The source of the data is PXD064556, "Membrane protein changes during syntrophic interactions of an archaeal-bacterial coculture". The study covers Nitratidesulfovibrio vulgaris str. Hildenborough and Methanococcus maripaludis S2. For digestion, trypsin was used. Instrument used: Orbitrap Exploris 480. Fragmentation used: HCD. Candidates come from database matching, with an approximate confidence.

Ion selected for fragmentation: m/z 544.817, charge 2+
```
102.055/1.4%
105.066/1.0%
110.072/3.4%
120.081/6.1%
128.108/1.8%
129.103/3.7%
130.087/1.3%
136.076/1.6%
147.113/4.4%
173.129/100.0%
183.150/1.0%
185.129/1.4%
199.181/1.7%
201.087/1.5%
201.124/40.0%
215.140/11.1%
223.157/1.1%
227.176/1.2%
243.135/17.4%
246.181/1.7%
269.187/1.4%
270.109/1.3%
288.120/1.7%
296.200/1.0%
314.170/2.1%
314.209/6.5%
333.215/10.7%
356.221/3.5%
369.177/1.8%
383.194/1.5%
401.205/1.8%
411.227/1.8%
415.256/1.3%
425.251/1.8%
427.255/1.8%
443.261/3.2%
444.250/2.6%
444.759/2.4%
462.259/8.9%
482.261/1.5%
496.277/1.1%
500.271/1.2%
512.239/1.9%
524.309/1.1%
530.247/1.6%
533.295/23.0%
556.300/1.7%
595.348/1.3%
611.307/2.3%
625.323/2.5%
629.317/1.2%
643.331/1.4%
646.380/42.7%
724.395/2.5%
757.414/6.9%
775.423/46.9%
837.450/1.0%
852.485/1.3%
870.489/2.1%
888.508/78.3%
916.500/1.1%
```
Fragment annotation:
| m/z | ion |
|---|---|
| 147.11 | y1 |
| 246.18 | y2 |
| 333.22 | y3 |
| 462.26 | y4 |
| 533.30 | y5 |
| 646.38 | y6 |
| 775.42 | y7 |
| 888.51 | y8 |
| 444.76 | y8++ |
| 201.12 | b2 |
| 314.21 | b3 |
| 129.10 | y1-H2O |
| 130.09 | y1-NH3 |
| 444.25 | y4-H2O |
| 757.41 | y7-H2O |
| 870.49 | y8-H2O |
| 296.20 | b3-H2O |
| 173.13 | a2 |
| 185.13 | int. IA |
| 199.18 | int. IL-CO |
| 201.09 | int. AE |
| 215.14 | int. LE-CO |
| 227.18 | int. IL |
| 243.14 | int. LE |
| 270.11 | int. AES-H2O |
| 288.12 | int. AES |
| 314.17 | int. EIA |
| 356.22 | int. ILE |
| 401.21 | int. IAES |
| 427.26 | int. LEIA |
| 102.06 | immonium E |
Potential peptides: {"SILEIAESVK": "50%", "SLLEIAESVK": "50%"}
Leucine and isoleucine cannot be told apart here.
Measured neutral mass: 1087.619 Da